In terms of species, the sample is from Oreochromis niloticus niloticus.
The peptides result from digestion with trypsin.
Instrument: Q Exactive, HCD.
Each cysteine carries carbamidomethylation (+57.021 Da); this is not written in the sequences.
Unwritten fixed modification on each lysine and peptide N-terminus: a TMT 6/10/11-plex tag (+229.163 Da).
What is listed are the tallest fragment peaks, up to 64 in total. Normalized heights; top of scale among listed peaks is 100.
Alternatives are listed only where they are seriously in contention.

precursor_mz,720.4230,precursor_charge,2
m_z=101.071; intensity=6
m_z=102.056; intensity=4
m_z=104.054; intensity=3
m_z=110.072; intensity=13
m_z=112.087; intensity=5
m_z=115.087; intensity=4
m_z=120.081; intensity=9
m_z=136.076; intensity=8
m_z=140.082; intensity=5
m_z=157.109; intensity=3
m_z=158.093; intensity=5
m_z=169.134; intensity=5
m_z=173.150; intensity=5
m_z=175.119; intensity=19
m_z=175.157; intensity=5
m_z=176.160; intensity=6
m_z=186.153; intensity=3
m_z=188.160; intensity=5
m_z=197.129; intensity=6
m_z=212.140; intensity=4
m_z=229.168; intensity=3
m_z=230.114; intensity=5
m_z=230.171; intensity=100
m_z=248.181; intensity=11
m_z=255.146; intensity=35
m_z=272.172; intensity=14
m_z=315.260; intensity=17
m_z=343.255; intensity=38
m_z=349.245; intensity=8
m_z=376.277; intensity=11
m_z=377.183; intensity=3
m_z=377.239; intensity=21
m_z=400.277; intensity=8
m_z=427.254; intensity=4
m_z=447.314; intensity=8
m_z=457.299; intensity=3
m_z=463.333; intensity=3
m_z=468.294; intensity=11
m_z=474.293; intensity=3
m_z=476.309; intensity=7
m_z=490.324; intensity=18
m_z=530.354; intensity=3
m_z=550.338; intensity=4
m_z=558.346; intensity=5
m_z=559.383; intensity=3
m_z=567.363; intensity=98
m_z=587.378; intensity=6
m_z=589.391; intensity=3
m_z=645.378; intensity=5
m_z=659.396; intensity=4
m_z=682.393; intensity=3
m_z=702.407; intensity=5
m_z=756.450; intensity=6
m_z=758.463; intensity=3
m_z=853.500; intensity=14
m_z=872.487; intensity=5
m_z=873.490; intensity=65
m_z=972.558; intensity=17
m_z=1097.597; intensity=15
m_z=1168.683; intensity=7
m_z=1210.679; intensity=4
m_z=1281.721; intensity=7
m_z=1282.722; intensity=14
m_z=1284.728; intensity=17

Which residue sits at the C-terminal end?
Arginine, symbol R.

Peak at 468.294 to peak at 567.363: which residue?
Gap 99.069: valine (V), residue mass 99.068.

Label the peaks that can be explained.
y1+ +R	175.119
y2+ +P	272.172
y4+ +PV	468.294
y5+ +V	567.363
y6+ +D	682.393
y11+	1097.597
b1+ +L	343.255
b2+ +G	400.277
b3+ +G	457.299
b4+ +T	558.346
b5+ +S	645.378
b6+ +L	758.463
b7+ +D	873.490
b8+ +V	972.558
b10+ +PV	1168.683
y1-H2O+	157.109
y1-NH3+	158.093
y2-NH3+	255.146
y5-NH3+	550.338
a1+	315.260
a4+	530.354
int(VP-CO)	169.134
int(VP)	197.129
imm(R-NH3)	112.087
cleaved tag	230.171

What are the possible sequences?
#1 LGGTSLDVPVPR: very high, 99%

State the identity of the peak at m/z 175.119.
The m/z 175.119 peak is y1+, meaning the last residue (R), charge 1+.

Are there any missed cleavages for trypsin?
Zero.

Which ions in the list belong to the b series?
b1, b2, b3, b4, b5, b6, b7, b8 and b10.

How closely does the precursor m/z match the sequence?
theoretical_mz=720.4246; error=-2.2 ppm.